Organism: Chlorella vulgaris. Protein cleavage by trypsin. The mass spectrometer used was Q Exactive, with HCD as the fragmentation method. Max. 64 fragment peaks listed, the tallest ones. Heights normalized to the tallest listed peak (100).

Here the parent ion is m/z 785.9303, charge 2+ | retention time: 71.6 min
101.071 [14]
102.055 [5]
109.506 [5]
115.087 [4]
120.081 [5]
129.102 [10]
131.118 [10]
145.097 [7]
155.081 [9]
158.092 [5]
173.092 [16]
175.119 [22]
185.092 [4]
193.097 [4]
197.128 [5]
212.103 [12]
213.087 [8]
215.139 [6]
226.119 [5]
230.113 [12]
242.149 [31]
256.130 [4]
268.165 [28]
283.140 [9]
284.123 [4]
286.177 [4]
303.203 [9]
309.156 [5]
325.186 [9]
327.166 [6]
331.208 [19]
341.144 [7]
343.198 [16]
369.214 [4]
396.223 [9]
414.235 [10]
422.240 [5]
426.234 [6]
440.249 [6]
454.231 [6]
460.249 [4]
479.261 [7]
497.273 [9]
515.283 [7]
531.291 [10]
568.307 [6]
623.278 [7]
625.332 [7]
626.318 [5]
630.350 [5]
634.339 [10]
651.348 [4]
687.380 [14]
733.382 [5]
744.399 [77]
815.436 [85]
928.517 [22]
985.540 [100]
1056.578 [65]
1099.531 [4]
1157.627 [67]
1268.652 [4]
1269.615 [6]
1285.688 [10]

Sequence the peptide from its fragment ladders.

Precursor at m/z 785.9303 and 2+, hence neutral mass 1569.846 Da.

y series read C-terminus first; origin at water plus a proton (19.018):
y1 175.119: +156.101 = R
y? 331.208: +156.089 = a gap that fits R, or G + V (order open)
y? 460.249: +129.041 = E
y? 531.291: +71.042 = A
y? 630.350: +99.059 = V
y? 687.380: +57.030 = G
y? 744.399: +57.019 = G
y? 815.436: +71.037 = A
y? 928.517: +113.081 = L/I
y? 985.540: +57.023 = G
y? 1056.578: +71.038 = A
y? 1157.627: +101.049 = T
y? 1285.688: +128.061 = Q
Intact peptide (MH+) less the final y ion: 285.17 = a gap that fits V + W (order open)

b ions in order from the N-terminus, measured from a proton (1.007):
b2 173.092: +172.085 = a gap that fits A + T (order open)
b3 286.177: +113.085 = L/I
b4 414.235: +128.058 = Q
b5 515.283: +101.048 = T

Sequence with mass gaps: <172.085>LQTAGLAGGVAE<156.089>R. L = Leu or Ile.

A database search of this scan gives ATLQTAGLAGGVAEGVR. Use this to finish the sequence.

172.085 Da is AT, whose residues add up to 172.085.
156.089 Da is GV, whose residues add up to 156.090.
The peptide's calculated mass is 1569.847 Da.

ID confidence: confident
Fragment ions:
mz,ion
175.119,y1+
331.208,y3+
460.249,y4+
531.291,y5+
630.350,y6+
687.380,y7+
744.399,y8+
815.436,y9+
928.517,y10+
985.540,y11+
1056.578,y12+
1157.627,y13+
1285.688,y14+
173.092,b2+
286.177,b3+
414.235,b4+
515.283,b5+
158.092,y1-NH3+
1268.652,y14-NH3+
634.339,y14-H2O++
155.081,b2-H2O+
268.165,b3-H2O+
396.223,b4-H2O+
497.273,b5-H2O+
568.307,b6-H2O+
625.332,b7-H2O+
626.318,b7-NH3+
145.097,a2+
197.128,int TL-H2O
212.103,int QT-H2O
215.139,int TL
230.113,int QT
242.149,int LQ
325.186,int TLQ-H2O
343.198,int TLQ
101.071,immonium Q
102.055,immonium E